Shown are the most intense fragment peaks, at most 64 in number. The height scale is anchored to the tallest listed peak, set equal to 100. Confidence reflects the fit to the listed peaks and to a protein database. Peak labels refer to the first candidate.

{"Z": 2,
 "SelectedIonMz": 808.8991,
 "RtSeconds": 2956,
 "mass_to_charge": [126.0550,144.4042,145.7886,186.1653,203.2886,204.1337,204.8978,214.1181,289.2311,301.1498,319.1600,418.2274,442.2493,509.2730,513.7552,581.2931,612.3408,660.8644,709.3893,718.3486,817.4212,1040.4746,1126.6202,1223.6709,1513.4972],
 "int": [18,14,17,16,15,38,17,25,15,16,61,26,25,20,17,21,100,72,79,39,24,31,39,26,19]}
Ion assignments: y3 (319.1600); y6 (718.3486); y2 (204.1337); y4 (418.2274); b2 (214.1181); y7 (817.4212); y5 (581.2931); y9 2+ (509.2730); y3-H2O (301.1498)
Best hit: VNEQESLVHYVN[+0.9840]GK (prob. 0.99)
PTMs: deamidation on N12
Elemental formula: C70H109N19O25
Monoisotopic mass: 1615.7842 Da
Error: -0.3 ppm
Share of listed intensity explained: 34%
Bonds covered: 8 of 13
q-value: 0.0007
Protein's organism: Sparus aurata
Observed mass: 1615.784 Da
Order taken from the database: V1-N2, E3-E5, S6-L7, G13-K14

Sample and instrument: Species: Sparus aurata. Recorded for this sample: material: liver; trial: overcrowding; time: 54 days. Protein cleavage by trypsin. What were the spectra measured on? Q Exactive.